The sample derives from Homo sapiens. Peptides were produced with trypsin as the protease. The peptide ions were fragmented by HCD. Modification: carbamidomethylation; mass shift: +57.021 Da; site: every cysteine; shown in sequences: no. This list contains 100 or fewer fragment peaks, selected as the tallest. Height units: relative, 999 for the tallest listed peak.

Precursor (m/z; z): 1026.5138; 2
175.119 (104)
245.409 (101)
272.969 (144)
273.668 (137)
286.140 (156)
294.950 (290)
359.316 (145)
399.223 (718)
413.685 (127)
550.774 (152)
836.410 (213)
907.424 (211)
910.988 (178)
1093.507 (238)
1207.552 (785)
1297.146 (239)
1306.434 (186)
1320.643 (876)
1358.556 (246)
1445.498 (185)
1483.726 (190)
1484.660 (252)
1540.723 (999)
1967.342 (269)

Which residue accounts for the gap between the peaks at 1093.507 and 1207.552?
The observed gap, 114.045, agrees with the residue mass of asparagine (N), 114.043.

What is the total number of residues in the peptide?
The peptide has 19 residues.

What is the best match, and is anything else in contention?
{"(ac)-KDLLGYLNGEASTSASIDR": 0.95, "K(ac)DLLGYLNGEASTSASIDR": 0.05}

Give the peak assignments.
1540.723 → y15
1320.643 → y13
1207.552 → y12
399.223 → b3
1093.507 → y11
836.410 → y8
286.140 → b2
175.119 → y1

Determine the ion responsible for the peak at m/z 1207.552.
m/z 1207.552, ion y12, the last 12 residues (NGEASTSASIDR), charge 1+.

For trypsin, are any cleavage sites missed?
Missed cleavage count: 1; located after K1.

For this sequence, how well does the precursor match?
We calculate m/z 1026.5158, so the error is -2.0 ppm.

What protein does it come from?
Parafibromin (CDC73, Q6P1J9), residues 92 to 110.